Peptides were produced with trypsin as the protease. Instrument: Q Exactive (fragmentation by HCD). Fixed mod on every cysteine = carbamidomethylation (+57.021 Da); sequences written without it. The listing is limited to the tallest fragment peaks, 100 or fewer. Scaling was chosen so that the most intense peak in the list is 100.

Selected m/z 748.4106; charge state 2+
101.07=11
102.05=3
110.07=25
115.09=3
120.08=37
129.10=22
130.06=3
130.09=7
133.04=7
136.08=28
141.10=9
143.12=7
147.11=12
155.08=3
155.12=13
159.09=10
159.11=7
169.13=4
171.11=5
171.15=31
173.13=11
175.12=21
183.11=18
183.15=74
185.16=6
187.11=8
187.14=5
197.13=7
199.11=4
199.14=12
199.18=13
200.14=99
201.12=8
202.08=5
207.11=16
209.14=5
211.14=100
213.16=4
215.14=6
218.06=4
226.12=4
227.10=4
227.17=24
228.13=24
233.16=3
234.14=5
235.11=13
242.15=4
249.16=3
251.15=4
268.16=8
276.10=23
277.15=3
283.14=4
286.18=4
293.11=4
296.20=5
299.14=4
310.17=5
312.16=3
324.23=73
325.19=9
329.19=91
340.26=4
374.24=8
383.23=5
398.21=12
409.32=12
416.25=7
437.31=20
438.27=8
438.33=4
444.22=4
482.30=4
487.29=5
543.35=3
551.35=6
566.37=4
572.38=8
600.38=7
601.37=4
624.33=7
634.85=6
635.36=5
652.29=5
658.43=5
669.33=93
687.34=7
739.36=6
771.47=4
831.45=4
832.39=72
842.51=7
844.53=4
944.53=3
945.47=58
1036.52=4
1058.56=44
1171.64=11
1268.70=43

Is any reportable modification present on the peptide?
Negative.

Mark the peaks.
175.12	y1
329.19	y3
669.33	y6
832.39	y7
945.47	y8
1058.56	y9
1171.64	y10
1268.70	y11
634.85	y11 2+
228.13	b2
325.19	b3
438.27	b4
551.35	b5
312.16	y3-NH3
200.14	a2
155.08	internal GP
183.15	internal IP-CO
199.18	internal LL-CO
211.14	internal IP
226.12	internal PQ
227.17	internal LL
249.16	internal LY-CO
277.15	internal LY
324.23	internal IPL
340.26	internal LLL
437.31	internal IPLL
487.29	internal LLYP
600.38	internal PLLLY
101.07	imm(Q)
136.08	imm(Y)

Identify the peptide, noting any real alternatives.
NIPLLLYPQDGPR
Reliability: confident